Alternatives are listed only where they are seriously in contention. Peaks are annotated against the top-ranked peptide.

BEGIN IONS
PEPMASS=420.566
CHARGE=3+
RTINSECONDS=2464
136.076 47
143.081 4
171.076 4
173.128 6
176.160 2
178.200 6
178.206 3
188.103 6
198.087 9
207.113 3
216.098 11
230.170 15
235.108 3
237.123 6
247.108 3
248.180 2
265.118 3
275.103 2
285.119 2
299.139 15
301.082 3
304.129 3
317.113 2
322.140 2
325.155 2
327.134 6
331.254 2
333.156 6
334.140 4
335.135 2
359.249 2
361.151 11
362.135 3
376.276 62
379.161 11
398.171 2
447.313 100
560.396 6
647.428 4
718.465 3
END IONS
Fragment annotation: Imm-Y at 136.076 | a2 at 188.103 | b2-H2O at 198.087 | internal YA-CO at 207.113 | b2 at 216.098 | cleaved tag at 230.170 | internal YA at 235.108 | internal TY-CO at 237.123 | internal TY-H2O at 247.108 | internal TY at 265.118 | internal YY-CO at 299.139 | internal YAS-H2O at 304.129 | internal YAS at 322.140 | internal YY at 327.134 | y1-NH3 at 359.249 | b3-H2O at 361.151 | b3-NH3 at 362.135 | y1 at 376.276 | b3 at 379.161 | internal YYA at 398.171 | y2 at 447.313 | y3 at 560.396 | y4 at 647.428 | y5 at 718.465
Likeliest peptide: NTYYASIAK[TMT6plex]
Reliability: 99%
PTMs: a TMT 6/10/11-plex tag on K9
Calculated monoisotopic mass: 1258.6760 Da
Bond coverage: 7 of 8
Protein: Medium-chain specific acyl-CoA dehydrogenase, mitochondrial (Acadm, P45952)
Position in protein: 350-358
Species: Mus musculus
Residues the ladder does not order: N1-T2

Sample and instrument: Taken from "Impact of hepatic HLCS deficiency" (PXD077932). In terms of species, the sample is from Mus musculus. Protease used: trypsin. Fragmentation was carried out by HCD, with Orbitrap Fusion Lumos as the instrument.